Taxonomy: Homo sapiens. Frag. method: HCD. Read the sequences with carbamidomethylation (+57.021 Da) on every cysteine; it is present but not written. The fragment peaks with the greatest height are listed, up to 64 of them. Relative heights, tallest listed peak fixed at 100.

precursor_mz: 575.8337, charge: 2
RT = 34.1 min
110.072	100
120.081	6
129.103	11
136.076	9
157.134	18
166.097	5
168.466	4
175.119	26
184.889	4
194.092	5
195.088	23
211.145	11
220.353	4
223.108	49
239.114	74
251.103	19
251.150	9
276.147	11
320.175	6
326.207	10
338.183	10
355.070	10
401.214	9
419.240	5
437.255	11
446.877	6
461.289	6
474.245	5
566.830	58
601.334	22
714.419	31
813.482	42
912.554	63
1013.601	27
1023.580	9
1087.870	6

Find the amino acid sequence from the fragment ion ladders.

The precursor's neutral mass is 1149.653 Da, given m/z 575.8337 and charge 2+.

Series: y; read from: C-terminus; start: water plus a proton (19.018):
y1 175.119: +156.101 = R
y3 401.214: +226.095 = possibly E + P (order not shown)
y5 601.334: +200.120 = possibly L/I + S, or T + V (order not shown)
y6 714.419: +113.085 = L/I
y7 813.482: +99.063 = V
y8 912.554: +99.072 = V
y9 1013.601: +101.047 = T
How far from the last y ion to MH+? 137.06 = H

The b ladder begins at 1.007 (a proton) and is read from the N-terminus:
b2 239.114: +238.107 = possibly H + T (order not shown)
b3 338.183: +99.069 = V
b4 437.255: +99.072 = V

Putting the steps together: HTVVL(200.120 Da)(226.095 Da)R. This is not a full sequence. L is written for L/I.

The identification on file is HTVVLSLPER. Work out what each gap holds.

SL accounts for the 200.120 gap (calc. 200.116).
PE accounts for the 226.095 gap (calc. 226.095).
Total: 1149.651 Da calculated, 1149.653 Da from the precursor.

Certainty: high, 99%
Interpreted peaks: [(175.119, "y1"), (401.214, "y3"), (601.334, "y5"), (714.419, "y6"), (813.482, "y7"), (912.554, "y8"), (1013.601, "y9"), (239.114, "b2"), (338.183, "b3"), (437.255, "b4"), (320.175, "b3-H2O"), (419.240, "b4-H2O"), (566.830, "prec-H2O²⁺"), (211.145, "internal LP"), (110.072, "imm(H)")]